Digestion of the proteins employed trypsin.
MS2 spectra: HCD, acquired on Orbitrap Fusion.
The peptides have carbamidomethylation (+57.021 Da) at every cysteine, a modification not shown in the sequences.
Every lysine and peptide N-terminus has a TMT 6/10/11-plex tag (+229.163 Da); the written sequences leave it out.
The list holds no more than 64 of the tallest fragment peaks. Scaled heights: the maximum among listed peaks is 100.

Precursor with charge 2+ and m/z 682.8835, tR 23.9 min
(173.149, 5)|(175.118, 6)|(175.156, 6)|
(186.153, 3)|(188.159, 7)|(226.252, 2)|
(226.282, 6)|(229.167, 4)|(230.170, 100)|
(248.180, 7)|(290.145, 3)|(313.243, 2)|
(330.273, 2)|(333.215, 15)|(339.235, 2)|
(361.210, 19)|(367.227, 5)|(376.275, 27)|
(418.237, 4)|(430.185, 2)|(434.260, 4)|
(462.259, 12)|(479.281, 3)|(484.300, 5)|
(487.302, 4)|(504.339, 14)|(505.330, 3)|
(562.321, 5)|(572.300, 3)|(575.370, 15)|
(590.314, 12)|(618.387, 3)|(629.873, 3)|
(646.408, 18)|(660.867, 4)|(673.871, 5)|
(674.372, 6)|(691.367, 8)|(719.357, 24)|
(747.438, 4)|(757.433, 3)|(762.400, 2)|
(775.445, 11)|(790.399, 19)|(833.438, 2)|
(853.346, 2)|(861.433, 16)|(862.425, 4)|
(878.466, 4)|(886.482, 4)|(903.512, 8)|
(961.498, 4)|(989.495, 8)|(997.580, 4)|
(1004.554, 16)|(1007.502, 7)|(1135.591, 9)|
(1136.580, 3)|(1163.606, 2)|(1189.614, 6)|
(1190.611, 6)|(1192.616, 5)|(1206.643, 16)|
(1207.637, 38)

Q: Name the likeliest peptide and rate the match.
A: MTQEAAQK (99%)

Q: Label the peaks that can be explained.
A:
ion	m/z
tag ion	230.17
a1	333.22
b1	361.21
y1	376.28
a2	434.26
b2	462.26
y2-17	487.30
y2	504.34
a3	562.32
b3-18	572.30
y3	575.37
b3	590.31
y4	646.41
prec-18^2	673.87
prec-17^2	674.37
a4	691.37
b4	719.36
y5-18	757.43
a5	762.40
y5	775.45
b5	790.40
a6	833.44
b6	861.43
y6-17	886.48
y6	903.51
a7	961.50
b7	989.50
y7	1004.55

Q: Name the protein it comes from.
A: RNA-binding protein 28 (RBM28, Q9NW13), residues 384 to 391.

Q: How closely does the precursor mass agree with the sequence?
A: Computed m/z 682.8840, giving -0.8 ppm error.

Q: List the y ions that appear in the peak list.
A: y1, y2, y3, y4, y5, y6 and y7.